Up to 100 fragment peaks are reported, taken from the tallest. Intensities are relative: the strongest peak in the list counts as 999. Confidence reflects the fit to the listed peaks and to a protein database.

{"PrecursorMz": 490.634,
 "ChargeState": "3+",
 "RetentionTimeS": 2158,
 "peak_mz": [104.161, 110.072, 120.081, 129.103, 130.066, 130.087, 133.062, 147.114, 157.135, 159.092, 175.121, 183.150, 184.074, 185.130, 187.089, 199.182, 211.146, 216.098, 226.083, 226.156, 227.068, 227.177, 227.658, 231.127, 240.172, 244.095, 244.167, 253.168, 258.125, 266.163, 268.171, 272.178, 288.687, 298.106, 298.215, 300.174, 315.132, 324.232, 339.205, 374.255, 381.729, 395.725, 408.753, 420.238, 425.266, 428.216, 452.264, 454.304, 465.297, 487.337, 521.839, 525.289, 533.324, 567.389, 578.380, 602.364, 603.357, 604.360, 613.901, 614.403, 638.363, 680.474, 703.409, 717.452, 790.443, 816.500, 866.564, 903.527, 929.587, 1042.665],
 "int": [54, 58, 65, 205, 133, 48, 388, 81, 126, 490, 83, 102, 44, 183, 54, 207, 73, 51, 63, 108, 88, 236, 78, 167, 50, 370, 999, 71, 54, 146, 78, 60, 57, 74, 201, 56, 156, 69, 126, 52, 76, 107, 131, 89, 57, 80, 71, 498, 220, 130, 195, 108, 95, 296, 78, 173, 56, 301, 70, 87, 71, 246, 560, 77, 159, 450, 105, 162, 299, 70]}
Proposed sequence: DQALLLLTDLAKR (90%)
Mods: none
Theoretical neutral mass: 1468.8613 Da
Share of listed intensity explained: 50%
Cleavages seen: 10 of 12
Protein: Cytosolic protein (DEACI_0978, A0A8S0W9E1)
Location: 11-23
Protein's organism: Acididesulfobacillus acetoxydans
Observed mass: 1468.880 Da
Annotation:
int. AL-CO 157.14
y1 175.12
int. AL 185.13
int. LL-CO 199.18
a2 216.10
b2-H2O 226.08
b2-NH3 227.07
int. LL 227.18
b2 244.10
y4 2+ 244.17
b3-NH3 298.11
int. ALL 298.22
b3 315.13
y3 374.26
y7 2+ 408.75
b4 428.22
y8 2+ 465.30
y4 487.34
y9 2+ 521.84
y10 2+ 578.38
y5 602.36
y11 2+ 613.90
y11 2+ 13C 614.40
y6 703.41
y7 816.50
y8 929.59
y9 1042.67
Another precursor seems to contribute: KHPGIAWLLPIPK [z=3] - y1 147.11, b2 266.16, b4 420.24, y4 454.30, b5 533.32, y5 567.39, b6 604.36, y6 680.47, b7 790.44, b8 903.53

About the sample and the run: Sample organism: Acididesulfobacillus acetoxydans. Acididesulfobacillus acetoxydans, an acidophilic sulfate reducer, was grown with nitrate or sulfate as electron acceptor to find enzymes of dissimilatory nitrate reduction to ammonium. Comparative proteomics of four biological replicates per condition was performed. Recorded for this sample: strain: DSM 29876; material: cells; medium: anoxic basal medium with glycerol and yeast extract; time: mid-exponential phase; treatment: nitrate as electron acceptor (20 mM nitrate). Proteins were proteolysed with trypsin. The instrument in this experiment was Orbitrap Exploris 480; ions were fragmented by HCD.